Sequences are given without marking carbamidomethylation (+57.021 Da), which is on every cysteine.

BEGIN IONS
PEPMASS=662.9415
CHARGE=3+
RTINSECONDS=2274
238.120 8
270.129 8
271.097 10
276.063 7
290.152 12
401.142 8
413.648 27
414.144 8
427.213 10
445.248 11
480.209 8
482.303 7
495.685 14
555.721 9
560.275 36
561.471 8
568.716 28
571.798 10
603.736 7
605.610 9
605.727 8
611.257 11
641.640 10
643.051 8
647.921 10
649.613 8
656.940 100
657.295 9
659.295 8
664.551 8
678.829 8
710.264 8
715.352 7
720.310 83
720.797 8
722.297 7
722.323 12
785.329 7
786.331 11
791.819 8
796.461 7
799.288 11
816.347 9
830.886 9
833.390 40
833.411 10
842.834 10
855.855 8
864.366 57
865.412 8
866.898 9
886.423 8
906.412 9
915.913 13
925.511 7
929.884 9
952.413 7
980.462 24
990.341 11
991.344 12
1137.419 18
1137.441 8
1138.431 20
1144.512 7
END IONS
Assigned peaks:
445.248 → y4
560.275 → y5 +D
720.310 → y6 +C
833.390 → y7 +I
980.462 → y8 +F
720.797 → y11^2+ +CHY
785.329 → y12^2+ +E
864.366 → y14^2+ +GT
929.884 → y15^2+ +M
855.855 → y14-17^2+
401.142 → b4-17
413.648 → b7-18^2+
414.144 → b7-17^2+
990.341 → b8-17
1137.419 → b9-17
568.716 → b9-18^2+
656.940 → precursor-18^3+
276.063 → int CD
991.344 → b8-17 isotope
1138.431 → b9-17 isotope
Candidates:
  QMGTECHYFICDVGNR (very strong, 99%)
Chemical formula: C82H123N25O27S3; Precursor error: -7.8 ppm; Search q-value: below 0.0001; Source protein: Short-chain dehydrogenase/reductase 3 (DHRS3, O75911); Position in protein: 85-100; Order not shown by the fragments: G3-T4, C6-Y8, V13-R16

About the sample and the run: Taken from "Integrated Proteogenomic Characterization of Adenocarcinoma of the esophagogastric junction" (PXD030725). Biological source: Homo sapiens. Tissue ground under liquid nitrogen, lysed, TCA precipitated, trypsin digested; phosphopeptides enriched by IMAC; nanoElute reversed-phase gradient, timsTOF Pro in PASEF mode. Sample details: material: esophagogastric junction tissue. Digestion enzyme: trypsin.